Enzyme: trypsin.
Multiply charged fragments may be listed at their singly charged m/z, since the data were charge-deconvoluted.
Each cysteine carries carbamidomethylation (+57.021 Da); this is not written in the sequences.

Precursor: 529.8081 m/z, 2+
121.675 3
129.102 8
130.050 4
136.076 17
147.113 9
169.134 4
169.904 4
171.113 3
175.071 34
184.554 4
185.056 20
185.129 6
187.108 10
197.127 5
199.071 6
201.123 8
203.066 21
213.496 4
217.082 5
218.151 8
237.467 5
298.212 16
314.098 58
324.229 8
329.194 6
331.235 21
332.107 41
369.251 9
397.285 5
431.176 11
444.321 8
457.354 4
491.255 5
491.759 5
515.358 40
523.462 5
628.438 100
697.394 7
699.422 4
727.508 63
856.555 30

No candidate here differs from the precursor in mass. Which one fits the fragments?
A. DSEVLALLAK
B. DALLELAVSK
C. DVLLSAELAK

A, sequence DSEVLALLAK. Count of matched b and y ions: 11 for A, 1 for B and 3 for C.

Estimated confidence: near certain, 99%
Matched peaks: 628.438 y6; 727.508 y7; 314.098 b3-18; 332.107 b3; 515.358 y5; 175.071 a2; 856.555 y8; 203.066 b2; 331.235 y3; 185.056 b2-18; 298.212 internal-LAL; 431.176 b4; 369.251 internal-ALLA; 147.113 y1; 444.321 y4; 201.123 y2-17; 129.102 y1-18; 218.151 y2; 199.071 internal-SE-18; 185.129 internal-LA; 397.285 internal-VLAL; 217.082 internal-SE